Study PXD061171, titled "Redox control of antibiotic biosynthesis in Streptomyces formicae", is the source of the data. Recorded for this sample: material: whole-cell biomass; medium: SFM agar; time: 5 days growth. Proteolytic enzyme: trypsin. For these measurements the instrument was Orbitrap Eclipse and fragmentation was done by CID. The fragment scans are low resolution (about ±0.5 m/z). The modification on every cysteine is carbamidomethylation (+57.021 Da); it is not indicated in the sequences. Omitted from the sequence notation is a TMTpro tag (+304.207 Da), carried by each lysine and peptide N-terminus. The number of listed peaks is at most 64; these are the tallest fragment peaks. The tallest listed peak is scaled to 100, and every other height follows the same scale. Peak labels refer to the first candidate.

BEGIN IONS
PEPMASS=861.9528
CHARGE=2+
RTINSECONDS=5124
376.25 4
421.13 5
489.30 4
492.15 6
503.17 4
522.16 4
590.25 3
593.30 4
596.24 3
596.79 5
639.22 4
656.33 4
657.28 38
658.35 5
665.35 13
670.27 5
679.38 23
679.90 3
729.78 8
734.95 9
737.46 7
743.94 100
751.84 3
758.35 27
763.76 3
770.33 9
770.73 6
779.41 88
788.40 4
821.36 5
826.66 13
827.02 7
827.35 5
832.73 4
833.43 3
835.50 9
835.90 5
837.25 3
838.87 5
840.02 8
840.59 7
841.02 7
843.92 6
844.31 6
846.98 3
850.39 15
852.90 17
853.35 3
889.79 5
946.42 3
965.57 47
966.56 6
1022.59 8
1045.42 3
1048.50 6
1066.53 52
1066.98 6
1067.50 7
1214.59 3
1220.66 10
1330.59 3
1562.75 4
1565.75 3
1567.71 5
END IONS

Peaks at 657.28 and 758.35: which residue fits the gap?
Taking the difference yields 101.07, in agreement with threonine (T), residue mass 101.05.

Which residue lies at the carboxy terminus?
Phenylalanine, written F.

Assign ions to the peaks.
y(4) (503.17), y(6) +PG (657.28), y(7) +T (758.35), b(1) +A (376.25), b(2) +I (489.30), b(3) +T (590.25), b(4) +F (737.46), b(5) +I (850.39), b(6) +D (965.57), b(7) +T (1066.53), b(9) +PG (1220.66), b(10)++ +H (679.38), b(11)++ +E (743.94), b(12)++ +A (779.41), y(6)-H2O (639.22), y(12)-H2O++ (665.35), b(7)-H2O (1048.50), b(11)-H2O++ (734.95), b(12)-H2O++ (770.33), precursor-H2O++ (852.90), y(6) isotope (658.35), b(6) isotope (966.56)

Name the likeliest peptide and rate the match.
{"AITFIDTPGHEAF": "high"}

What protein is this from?
Translation initiation factor IF-2 (infB, A0A291QGN2), residues 160 to 172.

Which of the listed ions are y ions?
y4, y6 and y7.